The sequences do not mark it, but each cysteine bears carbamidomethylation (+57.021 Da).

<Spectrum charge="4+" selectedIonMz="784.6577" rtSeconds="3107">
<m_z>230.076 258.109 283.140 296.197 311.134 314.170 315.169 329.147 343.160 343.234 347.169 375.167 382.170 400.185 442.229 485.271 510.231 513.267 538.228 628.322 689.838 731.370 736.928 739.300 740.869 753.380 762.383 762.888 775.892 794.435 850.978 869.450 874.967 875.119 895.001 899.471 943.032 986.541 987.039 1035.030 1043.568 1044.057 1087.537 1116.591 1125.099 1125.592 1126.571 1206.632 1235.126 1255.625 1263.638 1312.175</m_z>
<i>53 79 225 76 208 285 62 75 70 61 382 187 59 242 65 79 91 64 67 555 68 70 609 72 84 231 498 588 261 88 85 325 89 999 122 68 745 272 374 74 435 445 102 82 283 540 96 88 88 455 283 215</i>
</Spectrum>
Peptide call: AIEAGAPGGYYNSPSLDGKRPGIYWINLR (confidence 90%)
PTMs: none
Formula: C143H215N39O41
Precursor error: +2.5 ppm
Bonds covered: 13 of 28
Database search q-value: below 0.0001
Fragment annotation:
| m/z | ion |
|---|---|
| 258.11 | int. EAG |
| 283.14 | int. GAPG |
| 314.17 | b3 |
| 329.15 | int. EAGA |
| 375.17 | int. PGGY |
| 442.23 | b5 |
| 485.27 | a6 |
| 513.27 | b6 |
| 538.23 | int. PGGYY |
| 736.93 | y12++ |
| 794.44 | y13++ |
| 850.98 | y14++ |
| 875.12 | y23+++ |
| 943.03 | y16++ |
| 986.54 | y17++ |
| 987.04 | y17++ isotope |
| 1035.03 | y18-NH3++ |
| 1043.57 | y18++ |
| 1116.59 | y19-NH3++ |
| 1125.10 | y19++ |
| 1125.59 | y19++ isotope |
| 1206.63 | y20++ |
| 1235.13 | y21++ |
| 1263.64 | y22++ |
| 1312.18 | y23++ |

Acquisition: Sample species: Caulobacter vibrioides. Conditions of this sample: strain: NA1000 derivative; material: cells; extract: anti-FLAG co-immunoprecipitation after formaldehyde crosslinking. The proteins underwent trypsin digestion. Which instrument and fragmentation? Q Exactive Plus and HCD.